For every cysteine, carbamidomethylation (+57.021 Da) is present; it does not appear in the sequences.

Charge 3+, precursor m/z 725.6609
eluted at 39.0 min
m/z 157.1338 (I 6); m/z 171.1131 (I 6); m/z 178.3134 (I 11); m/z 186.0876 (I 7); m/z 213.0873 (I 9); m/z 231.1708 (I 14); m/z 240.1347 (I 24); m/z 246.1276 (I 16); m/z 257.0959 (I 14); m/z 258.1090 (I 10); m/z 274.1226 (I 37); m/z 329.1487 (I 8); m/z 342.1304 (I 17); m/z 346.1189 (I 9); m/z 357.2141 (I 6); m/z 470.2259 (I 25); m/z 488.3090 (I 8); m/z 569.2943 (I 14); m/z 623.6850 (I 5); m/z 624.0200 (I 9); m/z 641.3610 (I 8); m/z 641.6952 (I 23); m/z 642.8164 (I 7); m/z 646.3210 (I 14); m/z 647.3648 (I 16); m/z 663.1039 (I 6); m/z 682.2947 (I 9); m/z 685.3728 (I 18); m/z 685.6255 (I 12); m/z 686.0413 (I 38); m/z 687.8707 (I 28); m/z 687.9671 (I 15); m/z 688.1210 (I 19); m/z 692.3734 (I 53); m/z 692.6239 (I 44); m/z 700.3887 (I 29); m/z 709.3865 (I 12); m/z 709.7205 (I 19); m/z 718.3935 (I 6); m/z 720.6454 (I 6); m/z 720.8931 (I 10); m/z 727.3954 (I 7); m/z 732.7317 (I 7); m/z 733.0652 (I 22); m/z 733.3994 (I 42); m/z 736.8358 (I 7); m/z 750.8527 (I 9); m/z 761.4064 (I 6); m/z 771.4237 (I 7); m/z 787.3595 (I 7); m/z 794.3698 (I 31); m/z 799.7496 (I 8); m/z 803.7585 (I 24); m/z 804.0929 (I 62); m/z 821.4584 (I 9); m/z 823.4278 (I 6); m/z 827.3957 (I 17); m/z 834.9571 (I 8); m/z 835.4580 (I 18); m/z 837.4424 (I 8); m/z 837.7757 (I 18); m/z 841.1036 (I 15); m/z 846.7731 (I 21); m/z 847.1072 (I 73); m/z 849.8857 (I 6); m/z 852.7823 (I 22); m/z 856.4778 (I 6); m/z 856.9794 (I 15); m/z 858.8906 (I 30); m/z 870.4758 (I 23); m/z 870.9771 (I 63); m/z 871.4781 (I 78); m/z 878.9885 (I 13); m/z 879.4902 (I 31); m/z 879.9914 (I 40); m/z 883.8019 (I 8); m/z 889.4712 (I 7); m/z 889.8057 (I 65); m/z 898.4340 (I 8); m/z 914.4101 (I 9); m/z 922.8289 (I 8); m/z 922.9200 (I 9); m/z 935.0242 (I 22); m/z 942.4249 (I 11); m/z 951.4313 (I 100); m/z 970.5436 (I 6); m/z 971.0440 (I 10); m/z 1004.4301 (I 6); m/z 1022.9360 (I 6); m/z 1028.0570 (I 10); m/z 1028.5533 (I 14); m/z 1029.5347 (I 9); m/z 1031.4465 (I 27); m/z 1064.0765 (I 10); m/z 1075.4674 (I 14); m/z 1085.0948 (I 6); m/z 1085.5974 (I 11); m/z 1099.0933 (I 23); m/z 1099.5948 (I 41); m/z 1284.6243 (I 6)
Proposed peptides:
- LCGQESTDTERAPGKDTFY (0.99)
PTMs: only the fixed ones; Molecular formula: C91H139N25O35S; Theoretical neutral mass: 2173.9586 Da; Error: +1.0 ppm; Share of listed intensity explained: 19%; Cleavages seen: 10 of 18; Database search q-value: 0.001; Source protein: Mannan-binding lectin serine protease 2 (MASP2, O00187); Taxon: Homo sapiens; Peptide ends: one end was not made by the enzyme; Order not shown by the fragments: T7-D8, T9-R11, P13-T17, F18-Y19
Annotated peaks: 246.1276 = a2 | 274.1226 = b2 | 329.1487 = y2 | 642.8164 = y11++ | 687.9671 = y18+++ | 750.8527 = y13++ | 794.3698 = y14++ | 827.3957 = y7 | 849.8857 = y15-H2O++ | 858.8906 = y15++ | 898.4340 = y8 | 914.4101 = y16-NH3++ | 922.9200 = y16++ | 942.4249 = y17-H2O++ | 951.4313 = y17++ | 1022.9360 = y18-NH3++ | 1031.4465 = y18++ | 1284.6243 = y11

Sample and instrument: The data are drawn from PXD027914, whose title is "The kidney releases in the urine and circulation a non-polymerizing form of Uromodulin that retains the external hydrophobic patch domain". Sample: Homo sapiens. The sample: method: Orbitrap Fusion Lumos, chymotrypsin digest, EThcD. Digest: chymotrypsin. Ions fragmented via HCD.